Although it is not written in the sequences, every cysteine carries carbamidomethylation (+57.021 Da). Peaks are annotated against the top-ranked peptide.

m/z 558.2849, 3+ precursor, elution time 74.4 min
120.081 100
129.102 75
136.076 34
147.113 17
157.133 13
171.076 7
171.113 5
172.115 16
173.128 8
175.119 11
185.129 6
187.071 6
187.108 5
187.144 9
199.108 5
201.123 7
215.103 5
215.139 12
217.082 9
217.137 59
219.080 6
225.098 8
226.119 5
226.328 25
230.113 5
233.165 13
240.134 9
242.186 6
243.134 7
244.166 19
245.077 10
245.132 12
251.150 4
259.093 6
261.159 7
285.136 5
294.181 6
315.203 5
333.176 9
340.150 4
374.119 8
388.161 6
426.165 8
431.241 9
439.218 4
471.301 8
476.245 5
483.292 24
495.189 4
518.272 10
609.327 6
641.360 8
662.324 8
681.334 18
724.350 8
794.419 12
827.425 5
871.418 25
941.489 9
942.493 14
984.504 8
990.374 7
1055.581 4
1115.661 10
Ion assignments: 120.081 (immonium F); 129.102 (y1-H2O); 147.113 (y1); 215.139 (a2); 240.134 (int(APA)); 243.134 (b2); 244.166 (y2); 315.203 (y3); 340.150 (b3-H2O); 439.218 (b4-H2O); 483.292 (y5); 641.360 (y7); 827.425 (y9)
Match: EIDVLEFGESAPAAPK, 0.90
Modifications: none
Chemical formula: C75H117N17O26
Intensity explained: 36%
Backbone bonds with an ion: 7 of 15
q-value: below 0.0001
From protein: Paralemmin-1 (Palm, Q920Q0)
Organism: Rattus norvegicus
Probably co-isolated: LKTQPTDEEMLFIYSHFK [z=4] - 242.186 (b2); 294.181 (y2); 431.241 (y3); 518.272 (y4); 681.334 (y5); 794.419 (y6); 941.489 (y7)

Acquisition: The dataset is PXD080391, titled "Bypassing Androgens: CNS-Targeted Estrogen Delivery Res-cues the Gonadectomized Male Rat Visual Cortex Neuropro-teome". The material is from Rattus norvegicus. Conditions of this sample: strain: Brown Norway; material: visual cortex. Cleavage enzyme: trypsin. Measured on Orbitrap Exploris 480.